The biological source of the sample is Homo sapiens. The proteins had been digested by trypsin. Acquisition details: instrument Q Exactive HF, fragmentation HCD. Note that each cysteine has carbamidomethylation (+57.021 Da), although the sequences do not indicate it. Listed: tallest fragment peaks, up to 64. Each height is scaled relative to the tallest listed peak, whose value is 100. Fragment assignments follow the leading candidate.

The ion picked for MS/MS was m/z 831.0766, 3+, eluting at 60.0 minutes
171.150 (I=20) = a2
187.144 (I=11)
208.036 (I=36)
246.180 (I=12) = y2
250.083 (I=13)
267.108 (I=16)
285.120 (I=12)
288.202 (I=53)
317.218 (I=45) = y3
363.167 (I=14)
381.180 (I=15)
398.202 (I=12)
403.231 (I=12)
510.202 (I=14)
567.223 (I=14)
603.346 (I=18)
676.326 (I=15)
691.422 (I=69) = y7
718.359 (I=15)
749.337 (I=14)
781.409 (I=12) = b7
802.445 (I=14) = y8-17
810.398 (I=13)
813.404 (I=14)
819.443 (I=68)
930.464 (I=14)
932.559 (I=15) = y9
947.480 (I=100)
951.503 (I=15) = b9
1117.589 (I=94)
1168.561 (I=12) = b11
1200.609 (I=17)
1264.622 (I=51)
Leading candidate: VVGIHM(ox)QGLGCDEM(ox)LQGFAVAVK
Confidence: 90%
PTMs: oxidation on M6 and oxidation on M14; Theoretical neutral mass: 2490.2069 Da; Precursor mass error: +0.4 ppm; Bonds covered: 7 of 22; Organism: Homo sapiens; Neutral mass: 2490.208 Da; Order taken from the database: V1-Q7, G8-L9, G10-C11, D12-M14, L15-Q16, G17-V20, V22-K23